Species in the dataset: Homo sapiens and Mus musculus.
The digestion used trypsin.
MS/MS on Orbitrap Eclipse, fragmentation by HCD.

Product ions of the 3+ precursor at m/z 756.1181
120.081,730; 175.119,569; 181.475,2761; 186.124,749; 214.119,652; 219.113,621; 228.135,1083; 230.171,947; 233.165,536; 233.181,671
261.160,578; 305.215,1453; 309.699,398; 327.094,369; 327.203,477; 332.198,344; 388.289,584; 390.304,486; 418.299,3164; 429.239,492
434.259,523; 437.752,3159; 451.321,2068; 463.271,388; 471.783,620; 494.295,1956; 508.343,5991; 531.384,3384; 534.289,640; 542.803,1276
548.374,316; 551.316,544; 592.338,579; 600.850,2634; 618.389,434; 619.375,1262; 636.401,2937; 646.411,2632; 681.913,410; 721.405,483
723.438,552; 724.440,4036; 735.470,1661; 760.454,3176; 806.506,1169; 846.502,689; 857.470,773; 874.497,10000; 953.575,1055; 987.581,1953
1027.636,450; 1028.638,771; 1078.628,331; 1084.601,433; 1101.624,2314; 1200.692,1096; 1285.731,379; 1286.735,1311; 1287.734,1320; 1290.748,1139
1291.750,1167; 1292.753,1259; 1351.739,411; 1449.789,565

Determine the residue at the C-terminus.
K (lysine).

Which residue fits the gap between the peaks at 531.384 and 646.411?
The gap equals 115.027 and corresponds to aspartate (D), which has a residue mass of 115.027.

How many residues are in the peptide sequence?
It has 15 residues.

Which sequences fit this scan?
#1 [TMTpro]-LIDNNINVIFAVQGK[TMTpro] - 99%

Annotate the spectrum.
* 120.081 = imm F
* 186.124 = int NV-CO
* 214.119 = int NV
* 219.113 = int FA
* 228.135 = int NI
* 233.165 = int IF-CO
* 261.160 = int IF
* 305.215 = whole tag
* 327.203 = int INV
* 332.198 = int IFA
* 390.304 = a1
* 418.299 = b1
* 451.321 = y1
* 508.343 = y2
* 531.384 = b2
* 618.389 = y3-H2O
* 619.375 = y3-NH3
* 636.401 = y3
* 646.411 = b3
* 735.470 = y4
* 760.454 = b4
* 806.506 = y5
* 846.502 = a5
* 857.470 = b5-NH3
* 874.497 = b5
* 953.575 = y6
* 987.581 = b6
* 1084.601 = b7-NH3
* 1101.624 = b7
* 1200.692 = b8

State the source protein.
Integrin beta-8 (ITGB8, P26012, Homo sapiens), residues 332 to 346; number of other genes with the same peptide: 1.

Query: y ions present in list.
y1, y2, y3, y4, y5 and y6.

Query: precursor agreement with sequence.
We calculate m/z 756.1187, so the error is -0.8 ppm.